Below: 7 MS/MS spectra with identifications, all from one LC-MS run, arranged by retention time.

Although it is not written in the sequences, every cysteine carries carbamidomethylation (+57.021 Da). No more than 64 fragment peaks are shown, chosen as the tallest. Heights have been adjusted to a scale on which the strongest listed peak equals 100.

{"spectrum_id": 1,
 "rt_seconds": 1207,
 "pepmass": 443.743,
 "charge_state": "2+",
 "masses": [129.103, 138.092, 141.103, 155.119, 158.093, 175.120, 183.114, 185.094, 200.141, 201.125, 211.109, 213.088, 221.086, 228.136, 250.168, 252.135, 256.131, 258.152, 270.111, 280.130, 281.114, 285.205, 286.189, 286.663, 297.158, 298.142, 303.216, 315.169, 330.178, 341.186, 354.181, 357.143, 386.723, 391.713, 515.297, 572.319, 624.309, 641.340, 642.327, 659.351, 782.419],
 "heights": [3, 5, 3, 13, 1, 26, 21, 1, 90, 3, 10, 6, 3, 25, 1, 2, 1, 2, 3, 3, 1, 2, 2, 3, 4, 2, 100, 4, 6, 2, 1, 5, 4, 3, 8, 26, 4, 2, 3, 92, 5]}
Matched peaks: 158.093 y1-NH3, 175.120 y1, 183.114 internal LS-H2O, 185.094 internal PD-CO, 200.141 a2, 201.125 internal LS, 211.109 b2-NH3, 213.088 internal PD, 228.136 b2, 258.152 y4²⁺, 270.111 internal GPD, 285.205 y2-H2O, 286.189 y2-NH3, 286.663 y5²⁺, 297.158 b3-H2O, 298.142 b3-NH3, 303.216 y2, 315.169 b3, 330.178 y6²⁺, 341.186 internal PDK, 354.181 b4-H2O, 357.143 internal SGPD, 386.723 y7²⁺, 515.297 y4, 572.319 y5, 641.340 y6-H2O, 642.327 y6-NH3, 659.351 y6
Interpretation: NLSGPDKR (confidence 0.99)
Share of listed intensity explained: 90%

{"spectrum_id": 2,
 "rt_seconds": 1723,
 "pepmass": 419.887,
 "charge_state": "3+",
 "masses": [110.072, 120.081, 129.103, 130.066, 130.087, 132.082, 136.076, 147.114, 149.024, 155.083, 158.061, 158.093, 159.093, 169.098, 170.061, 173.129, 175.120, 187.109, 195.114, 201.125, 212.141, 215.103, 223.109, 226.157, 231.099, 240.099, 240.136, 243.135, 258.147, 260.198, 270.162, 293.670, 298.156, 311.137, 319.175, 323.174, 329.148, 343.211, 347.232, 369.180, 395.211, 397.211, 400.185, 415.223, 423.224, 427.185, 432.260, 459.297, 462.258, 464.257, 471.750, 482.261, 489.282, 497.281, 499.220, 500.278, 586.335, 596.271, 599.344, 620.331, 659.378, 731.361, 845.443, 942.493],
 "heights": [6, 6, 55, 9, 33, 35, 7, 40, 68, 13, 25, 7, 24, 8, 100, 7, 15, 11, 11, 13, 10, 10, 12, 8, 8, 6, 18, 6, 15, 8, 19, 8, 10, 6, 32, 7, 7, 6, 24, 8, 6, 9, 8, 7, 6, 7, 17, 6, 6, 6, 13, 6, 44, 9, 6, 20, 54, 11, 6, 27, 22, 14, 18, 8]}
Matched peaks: 129.103 y1-H2O, 130.087 y1-NH3, 147.114 y1, 158.093 b2²⁺, 159.093 W immonium, 260.198 y2, 298.156 b2-NH3, 319.175 b5²⁺, 323.174 internal PPQ, 347.232 y3, 395.211 b3-NH3, 423.224 y8²⁺, 462.258 y4, 471.750 y9²⁺, 499.220 internal PQGTD, 596.271 internal PPQGTD, 620.331 y6, 731.361 y7-NH3, 845.443 y8, 942.493 y9
Interpretation: WKPPQGTDSIK selected as M+1 (confidence 0.90)
Share of listed intensity explained: 34%

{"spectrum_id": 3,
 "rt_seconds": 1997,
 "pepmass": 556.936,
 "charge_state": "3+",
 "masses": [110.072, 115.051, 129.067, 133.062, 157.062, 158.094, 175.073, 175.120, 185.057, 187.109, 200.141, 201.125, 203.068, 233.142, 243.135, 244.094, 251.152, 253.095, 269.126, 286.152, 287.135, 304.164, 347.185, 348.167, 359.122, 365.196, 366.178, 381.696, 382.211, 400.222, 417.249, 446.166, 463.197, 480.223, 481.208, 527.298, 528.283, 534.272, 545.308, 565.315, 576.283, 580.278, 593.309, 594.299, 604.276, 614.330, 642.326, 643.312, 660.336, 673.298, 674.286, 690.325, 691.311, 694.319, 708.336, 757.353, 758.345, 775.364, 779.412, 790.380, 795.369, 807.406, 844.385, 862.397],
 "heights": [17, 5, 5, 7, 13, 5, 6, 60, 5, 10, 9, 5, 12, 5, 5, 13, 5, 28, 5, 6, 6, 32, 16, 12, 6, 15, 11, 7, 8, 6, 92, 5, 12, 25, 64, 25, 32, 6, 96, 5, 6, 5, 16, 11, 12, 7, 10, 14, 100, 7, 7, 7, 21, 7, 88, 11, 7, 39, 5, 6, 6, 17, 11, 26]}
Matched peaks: 110.072 H immonium, 158.094 y1-NH3, 175.073 internal SD-CO, 175.120 y1, 185.057 internal SD-H2O, 187.109 internal VS, 200.141 a2, 203.068 internal SD, 243.135 internal LE, 244.094 internal N[Deamidated]Q, 251.152 internal LH, 253.095 internal HD, 286.152 y2-H2O, 287.135 y2-NH3, 304.164 y2, 347.185 b3-H2O, 348.167 b3-NH3, 359.122 internal DN[Deamidated]Q, 365.196 b3, 366.178 internal LHD, 400.222 y3-NH3, 417.249 y3, 463.197 b4-NH3, 480.223 b4, 481.208 internal HDLD, 527.298 y4-H2O, 528.283 y4-NH3, 545.308 y4, 565.315 a5, 576.283 b5-NH3, 593.309 b5, 642.326 y5-H2O, 643.312 y5-NH3, 660.336 y5, 690.325 b6-H2O, 691.311 b6-NH3, 708.336 b6, 757.353 y6-H2O, 775.364 y6, 779.412 a7, 790.380 b7-NH3, 807.406 b7, 844.385 y7-H2O, 862.397 y7
Interpretation: NLHDLDVSDN[Deamidated]QLER (confidence 0.98)
Share of listed intensity explained: 88%

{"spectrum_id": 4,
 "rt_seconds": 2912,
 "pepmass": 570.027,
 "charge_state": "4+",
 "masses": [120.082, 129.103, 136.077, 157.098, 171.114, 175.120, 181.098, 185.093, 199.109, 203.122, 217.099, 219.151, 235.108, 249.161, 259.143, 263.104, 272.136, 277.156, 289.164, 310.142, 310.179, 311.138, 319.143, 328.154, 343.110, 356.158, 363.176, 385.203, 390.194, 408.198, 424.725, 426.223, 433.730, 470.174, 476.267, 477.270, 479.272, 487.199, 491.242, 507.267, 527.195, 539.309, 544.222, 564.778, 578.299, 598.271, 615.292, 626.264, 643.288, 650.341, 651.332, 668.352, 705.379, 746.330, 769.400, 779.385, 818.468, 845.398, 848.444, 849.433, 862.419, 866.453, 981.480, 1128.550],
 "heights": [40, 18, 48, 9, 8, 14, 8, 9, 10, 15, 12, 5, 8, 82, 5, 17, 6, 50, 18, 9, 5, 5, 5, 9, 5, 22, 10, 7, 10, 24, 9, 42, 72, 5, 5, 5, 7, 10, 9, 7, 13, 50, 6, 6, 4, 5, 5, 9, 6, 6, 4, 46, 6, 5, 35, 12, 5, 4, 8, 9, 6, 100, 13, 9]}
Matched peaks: 120.082 F immonium, 129.103 internal GV-CO, 136.077 Y immonium, 157.098 internal GV, 171.114 internal PT-CO, 175.120 y1, 181.098 internal PT-H2O, 185.093 internal PS, 199.109 internal PT, 235.108 internal FD-CO, 249.161 a2, 259.143 b2-H2O, 263.104 internal FD, 272.136 y2-NH3, 277.156 b2, 289.164 y2, 310.142 internal PTE-H2O, 328.154 internal PTE, 356.158 internal PSGN, 385.203 y6²⁺, 408.198 b3, 424.725 y7-H2O²⁺, 426.223 y3, 433.730 y7²⁺, 479.272 a4, 487.199 internal PSGNM, 491.242 y8²⁺, 507.267 b4, 539.309 y4, 544.222 internal PSGNMG, 564.778 y9²⁺, 578.299 internal PTEIH, 650.341 y5-H2O, 668.352 y5, 769.400 y6, 845.398 b8-NH3, 848.444 y7-H2O, 849.433 y7-NH3, 862.419 b8, 866.453 y7, 981.480 y8, 1128.550 y9
Interpretation: YIMVPSGNMGVFDPTEIHNR (confidence 0.99)
Share of listed intensity explained: 85%

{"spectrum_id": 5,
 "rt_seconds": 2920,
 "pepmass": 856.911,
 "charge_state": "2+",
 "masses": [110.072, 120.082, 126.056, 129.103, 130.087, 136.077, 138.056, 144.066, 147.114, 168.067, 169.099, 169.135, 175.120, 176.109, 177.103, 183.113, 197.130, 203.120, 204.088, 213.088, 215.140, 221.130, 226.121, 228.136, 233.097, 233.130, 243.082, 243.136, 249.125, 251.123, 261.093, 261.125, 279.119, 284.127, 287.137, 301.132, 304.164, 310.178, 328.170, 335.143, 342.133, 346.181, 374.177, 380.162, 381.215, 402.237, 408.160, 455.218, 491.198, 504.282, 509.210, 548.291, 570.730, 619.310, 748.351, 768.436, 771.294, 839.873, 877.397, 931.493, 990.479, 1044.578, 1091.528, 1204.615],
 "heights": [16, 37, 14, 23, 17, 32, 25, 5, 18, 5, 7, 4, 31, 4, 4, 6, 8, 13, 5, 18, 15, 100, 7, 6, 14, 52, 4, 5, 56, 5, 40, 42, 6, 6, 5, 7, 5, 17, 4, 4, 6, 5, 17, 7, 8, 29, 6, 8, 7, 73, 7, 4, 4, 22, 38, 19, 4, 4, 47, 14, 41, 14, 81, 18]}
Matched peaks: 120.082 F immonium, 175.120 y1, 197.130 internal IT-H2O, 215.140 internal IT, 221.130 a2, 233.097 internal ME-CO, 243.082 internal ME-H2O, 243.136 internal EI, 249.125 b2, 251.123 internal FM-CO, 261.093 internal ME, 279.119 internal FM, 287.137 y2-NH3, 304.164 y2, 374.177 internal MEI, 380.162 b3, 408.160 internal FME, 491.198 b4-H2O, 504.282 y4, 509.210 b4, 619.310 y5, 748.351 y6, 877.397 y7, 990.479 y8, 1091.528 y9, 1204.615 y10
Interpretation: TFMEITLEEDSIER (confidence 0.99)
Share of listed intensity explained: 59%

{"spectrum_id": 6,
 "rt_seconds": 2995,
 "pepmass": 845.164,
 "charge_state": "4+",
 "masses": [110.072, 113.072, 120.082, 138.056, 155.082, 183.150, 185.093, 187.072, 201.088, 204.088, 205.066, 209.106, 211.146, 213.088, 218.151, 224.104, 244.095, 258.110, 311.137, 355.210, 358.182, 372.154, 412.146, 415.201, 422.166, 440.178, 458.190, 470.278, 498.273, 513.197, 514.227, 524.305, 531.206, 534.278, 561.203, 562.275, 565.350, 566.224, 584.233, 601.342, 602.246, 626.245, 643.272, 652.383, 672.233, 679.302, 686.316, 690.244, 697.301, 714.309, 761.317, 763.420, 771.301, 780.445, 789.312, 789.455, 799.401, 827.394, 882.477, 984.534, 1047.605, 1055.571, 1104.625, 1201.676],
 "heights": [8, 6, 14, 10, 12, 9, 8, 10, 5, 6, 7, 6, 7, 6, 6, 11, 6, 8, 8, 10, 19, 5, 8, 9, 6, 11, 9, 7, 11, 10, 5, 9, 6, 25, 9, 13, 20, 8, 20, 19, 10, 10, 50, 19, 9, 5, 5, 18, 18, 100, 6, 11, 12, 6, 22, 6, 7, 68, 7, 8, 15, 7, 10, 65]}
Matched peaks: 110.072 H immonium, 120.082 F immonium, 155.082 b2-H2O, 218.151 y2, 244.095 internal EGG, 258.110 internal GEA, 355.210 y3, 458.190 internal PSGSE, 524.305 y10²⁺, 565.350 y5, 584.233 b7-H2O, 601.342 y12²⁺, 602.246 b7, 652.383 y6, 763.420 y7-NH3, 780.445 y7, 1047.605 y10, 1104.625 y11, 1201.676 y12
Interpretation: ATEGGGEALPSGSECEVPLMGFPGPGLQSPLHAK (confidence 0.90)
Share of listed intensity explained: 31%

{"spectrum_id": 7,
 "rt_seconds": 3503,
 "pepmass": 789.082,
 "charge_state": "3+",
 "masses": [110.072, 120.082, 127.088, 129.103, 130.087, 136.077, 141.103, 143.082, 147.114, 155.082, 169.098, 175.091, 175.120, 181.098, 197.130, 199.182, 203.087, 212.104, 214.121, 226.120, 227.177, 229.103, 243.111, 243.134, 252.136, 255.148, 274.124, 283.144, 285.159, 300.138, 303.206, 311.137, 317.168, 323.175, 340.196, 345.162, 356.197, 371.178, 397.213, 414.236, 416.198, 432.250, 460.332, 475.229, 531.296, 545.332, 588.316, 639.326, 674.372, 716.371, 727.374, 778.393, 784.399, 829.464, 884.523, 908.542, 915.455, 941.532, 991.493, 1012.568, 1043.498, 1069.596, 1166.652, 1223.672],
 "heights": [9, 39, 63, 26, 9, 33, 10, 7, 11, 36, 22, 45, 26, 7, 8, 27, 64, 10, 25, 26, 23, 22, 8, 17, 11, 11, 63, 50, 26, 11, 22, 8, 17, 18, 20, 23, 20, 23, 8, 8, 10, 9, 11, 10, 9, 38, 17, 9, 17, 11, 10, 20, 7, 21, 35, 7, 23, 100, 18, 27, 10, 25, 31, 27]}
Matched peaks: 127.088 internal GP-CO, 129.103 y1-H2O, 130.087 y1-NH3, 143.082 internal AA, 147.114 y1, 155.082 internal GP, 175.091 a2, 203.087 b2, 212.104 internal GPG, 214.121 internal AAA, 226.120 internal PGA, 243.134 internal LE, 274.124 b3, 283.144 internal GPGA, 285.159 internal GQV, 303.206 y3, 317.168 a4, 345.162 b4, 397.213 internal GPLE, 414.236 y4-H2O, 416.198 b5, 432.250 y4, 545.332 y5, 674.372 y6, 884.523 y8, 915.455 b10, 941.532 y9, 1012.568 y10, 1043.498 b11, 1069.596 y11, 1166.652 y12, 1223.672 y13
Interpretation: AMAAAAQDKGQVGPGAGPLELEGVK (confidence 0.99)
Share of listed intensity explained: 64%

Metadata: This sample is of Homo sapiens origin. The protease here was trypsin. Precursor fragmentation: HCD.